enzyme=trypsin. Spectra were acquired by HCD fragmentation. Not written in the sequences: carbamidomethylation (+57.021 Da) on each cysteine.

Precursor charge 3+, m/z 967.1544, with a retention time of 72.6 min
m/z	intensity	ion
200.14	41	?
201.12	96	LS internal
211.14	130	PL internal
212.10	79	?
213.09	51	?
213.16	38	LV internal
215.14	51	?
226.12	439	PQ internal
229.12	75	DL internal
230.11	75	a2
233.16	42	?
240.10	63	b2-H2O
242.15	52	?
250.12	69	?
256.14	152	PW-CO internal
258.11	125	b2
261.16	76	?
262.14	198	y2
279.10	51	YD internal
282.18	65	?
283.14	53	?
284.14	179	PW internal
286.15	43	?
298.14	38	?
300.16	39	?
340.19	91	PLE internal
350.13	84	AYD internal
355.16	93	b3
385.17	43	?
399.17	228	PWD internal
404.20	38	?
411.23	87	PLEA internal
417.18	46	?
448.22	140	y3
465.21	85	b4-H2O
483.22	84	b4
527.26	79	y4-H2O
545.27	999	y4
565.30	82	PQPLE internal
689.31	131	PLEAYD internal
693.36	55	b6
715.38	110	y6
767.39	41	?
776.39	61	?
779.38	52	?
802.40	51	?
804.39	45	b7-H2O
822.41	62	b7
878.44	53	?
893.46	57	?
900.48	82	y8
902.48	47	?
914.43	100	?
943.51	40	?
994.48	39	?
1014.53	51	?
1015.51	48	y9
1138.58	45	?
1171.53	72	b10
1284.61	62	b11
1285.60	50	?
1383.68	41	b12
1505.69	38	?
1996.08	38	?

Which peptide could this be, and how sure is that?
QEPQPLEAYDLVSDLSVDGKGIPWDK
How sure: very high

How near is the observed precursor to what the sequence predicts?
Since the calculated m/z is 967.1502, the error works out to +4.4 ppm.